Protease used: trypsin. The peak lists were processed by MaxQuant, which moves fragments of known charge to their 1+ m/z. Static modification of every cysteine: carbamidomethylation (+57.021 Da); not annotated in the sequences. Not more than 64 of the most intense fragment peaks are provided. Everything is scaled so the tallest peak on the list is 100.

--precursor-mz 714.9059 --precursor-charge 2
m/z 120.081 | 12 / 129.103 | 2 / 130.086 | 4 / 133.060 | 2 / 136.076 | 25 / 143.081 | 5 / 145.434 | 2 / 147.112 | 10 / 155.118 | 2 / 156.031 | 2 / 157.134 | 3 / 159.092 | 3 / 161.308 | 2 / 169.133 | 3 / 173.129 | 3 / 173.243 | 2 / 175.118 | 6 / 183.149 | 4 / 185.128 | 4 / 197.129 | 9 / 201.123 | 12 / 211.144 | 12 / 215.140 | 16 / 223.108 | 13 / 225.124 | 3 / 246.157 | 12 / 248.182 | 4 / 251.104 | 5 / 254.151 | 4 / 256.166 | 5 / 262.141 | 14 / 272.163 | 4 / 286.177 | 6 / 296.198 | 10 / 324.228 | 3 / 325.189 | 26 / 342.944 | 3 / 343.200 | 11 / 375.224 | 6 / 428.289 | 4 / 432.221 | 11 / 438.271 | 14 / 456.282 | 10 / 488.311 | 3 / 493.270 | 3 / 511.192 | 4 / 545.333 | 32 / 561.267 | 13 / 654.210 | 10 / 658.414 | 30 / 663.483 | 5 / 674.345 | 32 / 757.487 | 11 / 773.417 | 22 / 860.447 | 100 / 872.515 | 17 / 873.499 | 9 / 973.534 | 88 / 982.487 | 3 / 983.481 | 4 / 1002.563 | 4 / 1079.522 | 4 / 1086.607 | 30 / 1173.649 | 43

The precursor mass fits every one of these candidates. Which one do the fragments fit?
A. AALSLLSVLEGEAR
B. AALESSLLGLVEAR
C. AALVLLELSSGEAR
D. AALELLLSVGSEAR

Answer: A

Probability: 99%
Peak labels: 175.118 = y_1+ | 246.157 = y_2+ | 432.221 = y_4+ | 561.267 = y_5+ | 674.345 = y_6+ | 773.417 = y_7+ | 860.447 = y_8+ | 973.534 = y_9+ | 1086.607 = y_10+ | 1173.649 = y_11+ | 143.081 = b_2+ | 256.166 = b_3+ | 343.200 = b_4+ | 456.282 = b_5+ | 325.189 = b_4-H2O+ | 438.271 = b_5-H2O+ | 428.289 = a_5+ | 157.134 = internal-AL-CO | 173.129 = internal-LS-CO | 185.128 = internal-AL | 201.123 = internal-LS | 254.151 = internal-ALS-H2O | 272.163 = internal-ALS